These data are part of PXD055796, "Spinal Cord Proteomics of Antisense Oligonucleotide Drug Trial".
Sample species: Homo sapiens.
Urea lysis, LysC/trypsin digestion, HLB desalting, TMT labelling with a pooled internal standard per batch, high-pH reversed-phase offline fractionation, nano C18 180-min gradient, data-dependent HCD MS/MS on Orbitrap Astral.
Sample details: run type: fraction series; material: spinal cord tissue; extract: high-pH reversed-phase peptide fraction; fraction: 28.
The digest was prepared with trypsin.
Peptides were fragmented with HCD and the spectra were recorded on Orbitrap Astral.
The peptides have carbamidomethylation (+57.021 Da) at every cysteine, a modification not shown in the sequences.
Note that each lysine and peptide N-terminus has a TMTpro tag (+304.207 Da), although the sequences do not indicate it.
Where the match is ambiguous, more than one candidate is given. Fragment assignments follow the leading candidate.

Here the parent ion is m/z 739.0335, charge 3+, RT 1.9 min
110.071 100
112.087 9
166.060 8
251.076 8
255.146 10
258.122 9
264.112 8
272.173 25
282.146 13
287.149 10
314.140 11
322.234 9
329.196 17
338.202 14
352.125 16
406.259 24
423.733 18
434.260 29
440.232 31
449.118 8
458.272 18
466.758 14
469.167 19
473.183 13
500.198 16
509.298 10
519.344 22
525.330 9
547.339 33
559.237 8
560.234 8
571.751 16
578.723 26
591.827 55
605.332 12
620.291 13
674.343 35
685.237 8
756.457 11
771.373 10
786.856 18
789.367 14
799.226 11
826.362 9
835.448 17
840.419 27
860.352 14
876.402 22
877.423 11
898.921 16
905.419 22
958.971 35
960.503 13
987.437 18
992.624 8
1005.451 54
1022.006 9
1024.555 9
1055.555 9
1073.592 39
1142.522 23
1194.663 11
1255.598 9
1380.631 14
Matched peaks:
110.071 → H immonium
1005.451 → y9
1073.592 → b7
674.343 → y6
547.339 → b2
434.260 → b1
272.173 → y2
406.259 → a1
1142.522 → y10
519.344 → a2
876.402 → y8
469.167 → int. HESD
458.272 → y4
987.437 → y9-H2O
571.751 → y10 2+
789.367 → y7
960.503 → b6
255.146 → y2-NH3
771.373 → b11 2+
1255.598 → y11
826.362 → y15-NH3 2+
112.087 → R-NH3 immonium
Putative peptide: EIQNGNLHESDSESVPR
Confidence in the match: high, 99%
Mods: only the fixed ones
Theoretical neutral mass: 2214.0837 Da
Precursor mass error: -2.3 ppm
Source protein: Kinectin (KTN1, Q86UP2)
Position in protein: 66-82
Taxon: Homo sapiens
Precursor neutral mass: 2214.079 Da